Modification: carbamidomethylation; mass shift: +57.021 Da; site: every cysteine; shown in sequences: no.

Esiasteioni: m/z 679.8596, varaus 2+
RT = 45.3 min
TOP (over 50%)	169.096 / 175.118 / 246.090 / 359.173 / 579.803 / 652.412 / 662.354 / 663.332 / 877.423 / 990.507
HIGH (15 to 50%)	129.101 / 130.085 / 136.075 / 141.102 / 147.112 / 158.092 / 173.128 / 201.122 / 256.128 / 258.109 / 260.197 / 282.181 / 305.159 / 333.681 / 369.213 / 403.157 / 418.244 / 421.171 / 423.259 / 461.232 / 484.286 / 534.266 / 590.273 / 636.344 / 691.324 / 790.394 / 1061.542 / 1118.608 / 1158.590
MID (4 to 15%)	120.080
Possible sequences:
* ISPALSVTEAQDK 99%
Mods: none
Elemental formula: C58H99N15O22
Calculated mass: 1357.7089 Da
Intensity explained: 44%
Backbone bonds with an ion: 9 of 12
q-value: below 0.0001
Neutral mass: 1357.705 Da
Peak identities:
* 129.101 = y_1-H2O
* 130.085 = y_1-NH3
* 147.112 = y_1
* 173.128 = a_2
* 201.122 = b_2
* 256.128 = internal-SPA
* 282.181 = internal-PAL
* 369.213 = b_4
* 461.232 = y_4
* 579.803 = y_11++
* 590.273 = y_5
* 691.324 = y_6
* 790.394 = y_7
* 877.423 = y_8
* 990.507 = y_9
* 1061.542 = y_10
* 1158.590 = y_11

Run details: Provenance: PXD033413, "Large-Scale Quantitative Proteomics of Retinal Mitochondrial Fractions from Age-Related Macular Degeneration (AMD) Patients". Taxon: Homo sapiens. Conditions of this sample: material: retinal pigment epithelium, organelle-enriched fraction; clinical group: early AMD (Minnesota Grading System stage 2). Proteolytic enzyme: trypsin. Tandem mass spectra were obtained on Orbitrap Fusion Lumos.